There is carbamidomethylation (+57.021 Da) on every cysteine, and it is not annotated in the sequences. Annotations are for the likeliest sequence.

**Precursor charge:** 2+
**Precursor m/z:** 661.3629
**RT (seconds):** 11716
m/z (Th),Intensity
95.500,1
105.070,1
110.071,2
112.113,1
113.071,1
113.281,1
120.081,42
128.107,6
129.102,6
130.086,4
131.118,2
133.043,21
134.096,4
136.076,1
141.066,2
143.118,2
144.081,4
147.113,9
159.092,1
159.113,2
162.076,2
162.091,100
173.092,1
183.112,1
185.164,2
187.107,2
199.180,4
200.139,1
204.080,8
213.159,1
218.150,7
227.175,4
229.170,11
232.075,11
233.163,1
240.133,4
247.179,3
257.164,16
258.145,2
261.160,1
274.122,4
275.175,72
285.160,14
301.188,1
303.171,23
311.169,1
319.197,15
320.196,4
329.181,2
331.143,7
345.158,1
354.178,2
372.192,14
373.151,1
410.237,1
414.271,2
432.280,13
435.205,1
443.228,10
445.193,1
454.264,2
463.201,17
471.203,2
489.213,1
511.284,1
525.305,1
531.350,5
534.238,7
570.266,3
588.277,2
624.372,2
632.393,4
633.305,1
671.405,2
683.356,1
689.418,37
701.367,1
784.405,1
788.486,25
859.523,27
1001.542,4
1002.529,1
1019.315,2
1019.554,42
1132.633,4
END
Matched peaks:
- 120.081: imm F
- 129.102: y1-H2O
- 130.086: y1-NH3
- 133.043: imm C(cam)
- 147.113: y1
- 162.091: a1
- 173.092: int TA
- 185.164: int VL-CO
- 200.139: y2-H2O
- 204.080: int CA-CO
- 213.159: int VL
- 218.150: y2
- 232.075: int CA
- 240.133: int VGT-H2O
- 258.145: int VGT
- 274.122: int LC
- 275.175: a2
- 285.160: b2-H2O
- 301.188: y3-H2O
- 303.171: b2
- 319.197: y3
- 329.181: int AVGT
- 331.143: int CAV
- 345.158: int LCA
- 414.271: y4-H2O
- 432.280: y4
- 435.205: a3
- 445.193: b3-H2O
- 463.201: b3
- 531.350: y5
- 534.238: b4
- 632.393: y6
- 633.305: b5
- 671.405: y7-H2O
- 689.418: y7
- 788.486: y8
- 859.523: y9
- 1001.542: y10-H2O
- 1002.529: y10-NH3
- 1019.554: y10
- 1132.633: y11
Assignment: (+42.01)-FLCAVGTVLTAK (fair, 80%)
Measured neutral mass: 1320.711 Da

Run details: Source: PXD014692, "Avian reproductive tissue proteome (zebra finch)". The biological material was derived from Taeniopygia guttata. Digestion was done with trypsin. Setup: Q Exactive, HCD.